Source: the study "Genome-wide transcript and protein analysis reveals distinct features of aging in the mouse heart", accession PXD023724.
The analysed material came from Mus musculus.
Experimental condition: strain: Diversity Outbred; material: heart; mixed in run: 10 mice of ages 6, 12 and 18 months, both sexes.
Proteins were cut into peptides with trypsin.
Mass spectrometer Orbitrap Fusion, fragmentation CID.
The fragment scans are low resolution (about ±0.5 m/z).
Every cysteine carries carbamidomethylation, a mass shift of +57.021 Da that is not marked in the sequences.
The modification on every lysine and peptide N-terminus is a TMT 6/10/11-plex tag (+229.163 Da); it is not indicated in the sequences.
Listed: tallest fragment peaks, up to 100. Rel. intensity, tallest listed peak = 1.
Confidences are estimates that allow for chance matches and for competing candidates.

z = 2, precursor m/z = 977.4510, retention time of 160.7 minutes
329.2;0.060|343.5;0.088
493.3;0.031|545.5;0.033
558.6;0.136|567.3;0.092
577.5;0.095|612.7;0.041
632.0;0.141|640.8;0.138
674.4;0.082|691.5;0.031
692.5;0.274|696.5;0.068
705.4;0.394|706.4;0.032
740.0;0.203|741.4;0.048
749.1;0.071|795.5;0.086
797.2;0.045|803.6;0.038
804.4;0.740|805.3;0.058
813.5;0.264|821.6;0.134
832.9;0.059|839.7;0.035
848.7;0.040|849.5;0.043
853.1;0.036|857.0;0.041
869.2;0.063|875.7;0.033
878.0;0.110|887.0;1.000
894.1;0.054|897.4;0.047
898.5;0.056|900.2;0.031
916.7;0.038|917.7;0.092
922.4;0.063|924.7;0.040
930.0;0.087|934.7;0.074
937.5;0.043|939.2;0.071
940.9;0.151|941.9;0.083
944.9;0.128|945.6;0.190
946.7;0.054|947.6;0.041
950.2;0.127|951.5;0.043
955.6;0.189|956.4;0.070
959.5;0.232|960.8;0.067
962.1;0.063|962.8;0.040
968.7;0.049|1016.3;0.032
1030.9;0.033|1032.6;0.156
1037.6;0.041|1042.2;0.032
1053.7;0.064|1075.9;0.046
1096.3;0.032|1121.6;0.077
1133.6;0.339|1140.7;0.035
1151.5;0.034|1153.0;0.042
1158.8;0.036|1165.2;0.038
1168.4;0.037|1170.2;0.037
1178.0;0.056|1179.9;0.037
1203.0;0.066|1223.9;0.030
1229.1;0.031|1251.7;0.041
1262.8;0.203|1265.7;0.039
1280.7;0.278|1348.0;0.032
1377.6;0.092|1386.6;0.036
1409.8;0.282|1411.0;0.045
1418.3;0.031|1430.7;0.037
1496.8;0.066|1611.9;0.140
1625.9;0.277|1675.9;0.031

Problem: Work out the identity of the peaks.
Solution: y2 329.2, y4 545.5, y5 674.4, y6 821.6, y7 922.4, y8 1037.6, y11 1377.6, y13 1611.9, b1 343.5, b3 577.5, b4 692.5, b6 917.7, b7 1032.6, b8 1133.6, b9 1280.7, b10 1409.8, b11 1496.8, b12 1625.9, y6-NH3 804.4, y10 or b9-H2O 1262.8, y6-NH3 iso1 805.3, b10 iso1 1411.0

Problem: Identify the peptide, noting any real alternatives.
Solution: ISFDPQDTFESEFY (prob. 0.99)

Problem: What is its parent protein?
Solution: Serine protease inhibitor A3K (Serpina3k, P07759), residues 218 to 231; the same sequence is also encoded elsewhere (other genes: 1).